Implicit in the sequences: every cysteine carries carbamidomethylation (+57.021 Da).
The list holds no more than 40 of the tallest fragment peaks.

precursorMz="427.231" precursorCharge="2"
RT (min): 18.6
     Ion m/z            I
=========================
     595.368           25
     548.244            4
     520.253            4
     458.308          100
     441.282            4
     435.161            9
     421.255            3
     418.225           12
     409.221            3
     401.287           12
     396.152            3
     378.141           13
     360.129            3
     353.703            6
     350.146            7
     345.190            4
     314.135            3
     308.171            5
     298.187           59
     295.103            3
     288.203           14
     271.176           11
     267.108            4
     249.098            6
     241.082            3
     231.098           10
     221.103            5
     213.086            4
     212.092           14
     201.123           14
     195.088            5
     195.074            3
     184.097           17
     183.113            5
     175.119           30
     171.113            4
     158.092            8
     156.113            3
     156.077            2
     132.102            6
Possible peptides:
* EEHGILR [possible]
* EEHGIIR [possible]
The I/L forms fit the peaks equally well.
Labelled peaks (top candidate): y1 = 175.119, y2 = 288.203, y3 = 401.287, y4 = 458.308, y5 = 595.368, y5++ = 298.187, b3 = 396.152, y1-NH3 = 158.092, y2-NH3 = 271.176, y4-NH3 = 441.282, y6-H2O++ = 353.703, b2-H2O = 241.082, b3-H2O = 378.141, b4-H2O = 435.161, b5-H2O = 548.244, a2 = 231.098, parent-H2O++ = 418.225, GI internal = 171.113, HG internal = 195.088, EH-H2O internal = 249.098, EH internal = 267.108, HGI internal = 308.171, HGIL internal = 421.255

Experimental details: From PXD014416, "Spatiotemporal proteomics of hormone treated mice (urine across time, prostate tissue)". The sample was sourced from Mus musculus. Sample details: material: urine; treatment: untreated (before hormone pellet); time: 0 weeks. Proteins were cut into peptides with trypsin. Spectra were recorded on Q Exactive using HCD fragmentation.